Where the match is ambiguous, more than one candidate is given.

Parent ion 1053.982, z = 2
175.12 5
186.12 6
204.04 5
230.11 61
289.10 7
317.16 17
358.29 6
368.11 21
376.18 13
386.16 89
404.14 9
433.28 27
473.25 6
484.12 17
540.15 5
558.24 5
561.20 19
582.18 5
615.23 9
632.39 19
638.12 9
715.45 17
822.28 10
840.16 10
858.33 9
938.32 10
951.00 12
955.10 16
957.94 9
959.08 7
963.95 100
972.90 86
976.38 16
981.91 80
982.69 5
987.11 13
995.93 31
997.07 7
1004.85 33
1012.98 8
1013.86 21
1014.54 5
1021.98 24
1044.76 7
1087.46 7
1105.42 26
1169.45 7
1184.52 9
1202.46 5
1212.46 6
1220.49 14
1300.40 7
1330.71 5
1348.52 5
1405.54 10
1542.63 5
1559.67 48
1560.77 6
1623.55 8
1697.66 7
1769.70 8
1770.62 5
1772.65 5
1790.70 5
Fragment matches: 376.18: y1, 433.28: y2, 561.20: y3, 632.39: y4, 1169.45: y9, 1790.70: y15, 317.16: b1, 484.12: b2, 638.12: b4, 938.32: b7, 358.29: y1-H2O, 615.23: y4-NH3, 1772.65: y15-H2O, 386.16: b2-H3PO4, 540.15: b4-H3PO4, 289.10: a1, 1300.40: a11, 1004.85: p-H3PO4^2
Possible peptides: {"[TMT6plex]-SS[Phospho]PGGQDEGGFM[Oxidation]AQGK[TMT6plex]": 0.98}
Modified residues: a TMT 6/10/11-plex tag on the N-terminus, phosphorylation on S2, oxidation on M12 and a TMT 6/10/11-plex tag on K16; Formula: C79[13C]8H138N21[15N]2O33PS; Monoisotopic mass: 2105.9495 Da; Intensity explained: 28%; Bond coverage: 8 of 15; Protein match: Paxillin (PXN, P49023); Residues: 302-317; Measured neutral mass: 2105.949 Da; Residues whose order the peaks leave open: P3-G4, G5-D7, E8-M12

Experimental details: Sampled organism(s): Homo sapiens. Experimental condition: material: liver biopsy; clinical group: chronic hepatitis C virus infection; treatment: before and after direct-acting antiviral therapy mixed in TMT plex. The instrument was Orbitrap Fusion. Fragment m/z values are accurate only to about 0.5.